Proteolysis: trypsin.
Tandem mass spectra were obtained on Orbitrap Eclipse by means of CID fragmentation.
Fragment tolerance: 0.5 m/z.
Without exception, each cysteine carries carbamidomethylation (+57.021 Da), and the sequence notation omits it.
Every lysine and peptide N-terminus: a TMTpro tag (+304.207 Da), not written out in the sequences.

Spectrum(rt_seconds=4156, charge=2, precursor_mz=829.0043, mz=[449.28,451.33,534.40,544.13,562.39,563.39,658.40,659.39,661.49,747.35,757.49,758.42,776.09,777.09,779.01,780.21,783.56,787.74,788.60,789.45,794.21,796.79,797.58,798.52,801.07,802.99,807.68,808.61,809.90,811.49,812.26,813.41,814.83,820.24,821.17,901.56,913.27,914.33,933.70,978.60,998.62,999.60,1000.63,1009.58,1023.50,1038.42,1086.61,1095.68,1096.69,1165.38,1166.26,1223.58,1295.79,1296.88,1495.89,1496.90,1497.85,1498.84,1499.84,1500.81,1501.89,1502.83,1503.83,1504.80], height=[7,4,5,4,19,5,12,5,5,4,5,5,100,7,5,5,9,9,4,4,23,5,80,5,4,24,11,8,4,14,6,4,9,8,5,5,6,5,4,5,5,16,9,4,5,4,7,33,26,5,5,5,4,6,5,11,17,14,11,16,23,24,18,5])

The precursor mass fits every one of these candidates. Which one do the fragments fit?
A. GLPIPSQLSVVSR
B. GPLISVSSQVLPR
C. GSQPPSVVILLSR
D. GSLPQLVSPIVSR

It is D, GSLPQLVSPIVSR.

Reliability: 0.99
Fragment matches: 449.28 is b2, 534.40 is a3, 562.39 is b3, 563.39 is b3 M+1, 658.40 is y6, 659.39 is b4, 757.49 is y7, 820.24 is p-H2O^2, 998.62 is y9, 999.60 is b7, 1000.63 is b7 M+1, 1086.61 is b8, 1095.68 is y10, 1096.69 is y10 M+1, 1295.79 is y12, 1296.88 is b10